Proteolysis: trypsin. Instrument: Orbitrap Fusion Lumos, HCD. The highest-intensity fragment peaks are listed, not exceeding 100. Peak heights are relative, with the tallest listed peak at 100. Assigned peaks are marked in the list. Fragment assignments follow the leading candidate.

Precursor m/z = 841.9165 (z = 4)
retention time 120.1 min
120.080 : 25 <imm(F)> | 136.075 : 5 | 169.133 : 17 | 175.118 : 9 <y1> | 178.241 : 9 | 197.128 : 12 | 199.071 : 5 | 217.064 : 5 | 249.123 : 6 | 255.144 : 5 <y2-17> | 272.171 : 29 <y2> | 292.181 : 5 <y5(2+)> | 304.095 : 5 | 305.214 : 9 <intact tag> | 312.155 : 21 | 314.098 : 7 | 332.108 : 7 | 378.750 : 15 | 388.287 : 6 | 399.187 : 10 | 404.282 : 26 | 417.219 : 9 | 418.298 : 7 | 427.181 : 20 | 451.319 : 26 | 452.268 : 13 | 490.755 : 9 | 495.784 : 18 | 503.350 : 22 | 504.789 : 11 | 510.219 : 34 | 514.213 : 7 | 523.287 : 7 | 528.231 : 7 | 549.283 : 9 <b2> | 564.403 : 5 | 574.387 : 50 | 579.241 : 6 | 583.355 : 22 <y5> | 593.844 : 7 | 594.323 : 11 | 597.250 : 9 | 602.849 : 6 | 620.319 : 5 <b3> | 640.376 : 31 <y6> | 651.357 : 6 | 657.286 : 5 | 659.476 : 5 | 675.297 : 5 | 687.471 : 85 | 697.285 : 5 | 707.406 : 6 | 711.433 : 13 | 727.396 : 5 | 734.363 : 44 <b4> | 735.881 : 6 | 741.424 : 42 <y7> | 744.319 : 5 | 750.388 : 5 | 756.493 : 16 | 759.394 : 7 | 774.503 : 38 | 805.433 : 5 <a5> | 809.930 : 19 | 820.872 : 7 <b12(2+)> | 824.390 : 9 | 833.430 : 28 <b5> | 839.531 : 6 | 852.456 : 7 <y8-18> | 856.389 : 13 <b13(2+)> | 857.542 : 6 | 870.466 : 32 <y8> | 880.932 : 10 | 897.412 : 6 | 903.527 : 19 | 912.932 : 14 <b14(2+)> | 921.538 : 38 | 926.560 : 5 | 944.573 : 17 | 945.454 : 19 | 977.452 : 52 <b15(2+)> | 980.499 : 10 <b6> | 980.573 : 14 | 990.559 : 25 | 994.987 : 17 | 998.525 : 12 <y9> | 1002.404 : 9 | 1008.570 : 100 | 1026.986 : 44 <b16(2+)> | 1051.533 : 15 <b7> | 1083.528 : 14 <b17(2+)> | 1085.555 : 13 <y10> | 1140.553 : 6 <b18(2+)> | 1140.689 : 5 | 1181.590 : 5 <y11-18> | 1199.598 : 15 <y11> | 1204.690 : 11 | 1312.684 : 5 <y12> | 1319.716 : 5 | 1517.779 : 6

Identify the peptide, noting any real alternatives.
(tmtpro)-EDANVFASAM(ox)M(ox)HALEVLNSQETGPTLPR
Certainty: very strong

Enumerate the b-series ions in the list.
b2, b3, b4, b5, b6, b7, b12, b13, b14, b15, b16, b17 and b18.

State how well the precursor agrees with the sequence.
m/z (calc) = 841.9173; error = -0.9 ppm.